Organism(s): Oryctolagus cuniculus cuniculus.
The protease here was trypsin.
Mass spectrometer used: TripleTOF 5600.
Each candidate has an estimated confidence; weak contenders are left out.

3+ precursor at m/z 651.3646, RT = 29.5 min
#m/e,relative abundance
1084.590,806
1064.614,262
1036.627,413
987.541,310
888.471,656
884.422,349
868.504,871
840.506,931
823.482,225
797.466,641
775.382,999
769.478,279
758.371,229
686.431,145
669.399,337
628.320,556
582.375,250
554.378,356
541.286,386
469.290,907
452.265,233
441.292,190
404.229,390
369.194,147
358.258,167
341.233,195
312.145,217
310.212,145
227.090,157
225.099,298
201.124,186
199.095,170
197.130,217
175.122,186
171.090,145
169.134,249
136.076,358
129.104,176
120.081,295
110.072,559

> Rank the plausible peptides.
{"RALQISQAPVIFSHSAAR": "confident"}

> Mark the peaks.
[(110.072, "H immonium"), (120.081, "F immonium"), (169.134, "int(PV-CO)"), (175.122, "y1"), (197.130, "int(PV)"), (201.124, "int(IS)"), (225.099, "int(SH)"), (310.212, "int(PVI)"), (341.233, "b3"), (404.229, "y4"), (441.292, "a4"), (452.265, "b4-NH3"), (469.290, "b4"), (541.286, "y5"), (554.378, "a5"), (582.375, "b5"), (628.320, "y6"), (669.399, "b6"), (758.371, "y7-NH3"), (775.382, "y7"), (797.466, "b7"), (840.506, "a8"), (868.504, "b8"), (888.471, "y8"), (987.541, "y9"), (1036.627, "a10"), (1064.614, "b10"), (1084.590, "y10")]

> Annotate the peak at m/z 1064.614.
The ion b10 accounts for m/z 1064.614: the first 10 residues (RALQISQAPV), charge 1+.